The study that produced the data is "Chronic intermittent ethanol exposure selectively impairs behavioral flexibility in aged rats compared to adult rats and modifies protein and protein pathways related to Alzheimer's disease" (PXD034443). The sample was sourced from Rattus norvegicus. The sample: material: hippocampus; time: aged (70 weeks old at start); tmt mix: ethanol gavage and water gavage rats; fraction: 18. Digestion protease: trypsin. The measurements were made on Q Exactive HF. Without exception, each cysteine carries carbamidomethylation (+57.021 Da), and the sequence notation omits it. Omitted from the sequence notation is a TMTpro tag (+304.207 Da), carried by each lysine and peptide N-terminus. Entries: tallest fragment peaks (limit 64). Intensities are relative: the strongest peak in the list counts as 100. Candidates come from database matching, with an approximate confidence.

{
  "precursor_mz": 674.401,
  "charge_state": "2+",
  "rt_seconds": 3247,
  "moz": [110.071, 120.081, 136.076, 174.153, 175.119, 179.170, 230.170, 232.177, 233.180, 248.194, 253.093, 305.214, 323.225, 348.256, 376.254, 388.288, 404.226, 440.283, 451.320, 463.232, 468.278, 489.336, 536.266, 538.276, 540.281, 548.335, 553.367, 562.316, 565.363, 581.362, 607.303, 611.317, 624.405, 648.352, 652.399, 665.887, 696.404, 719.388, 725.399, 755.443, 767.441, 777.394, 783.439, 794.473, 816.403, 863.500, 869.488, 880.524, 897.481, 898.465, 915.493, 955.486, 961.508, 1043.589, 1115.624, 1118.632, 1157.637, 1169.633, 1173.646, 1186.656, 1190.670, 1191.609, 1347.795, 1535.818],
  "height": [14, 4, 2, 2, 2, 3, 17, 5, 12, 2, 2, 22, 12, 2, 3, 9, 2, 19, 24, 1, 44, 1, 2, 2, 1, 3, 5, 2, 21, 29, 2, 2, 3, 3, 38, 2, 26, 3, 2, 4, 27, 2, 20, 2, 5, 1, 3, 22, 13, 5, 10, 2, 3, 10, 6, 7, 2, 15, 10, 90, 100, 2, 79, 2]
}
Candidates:
  FLSGGMK - tentative
Interpreted peaks:
y1: 451.320
y4: 696.404
y5: 783.439
b2: 565.363
b3: 652.399
b6: 897.481
a3: 624.405
a6: 869.488
precursor-17^2: 665.887
precursor: 1347.795
F immonium: 120.081
cleaved tag: 305.214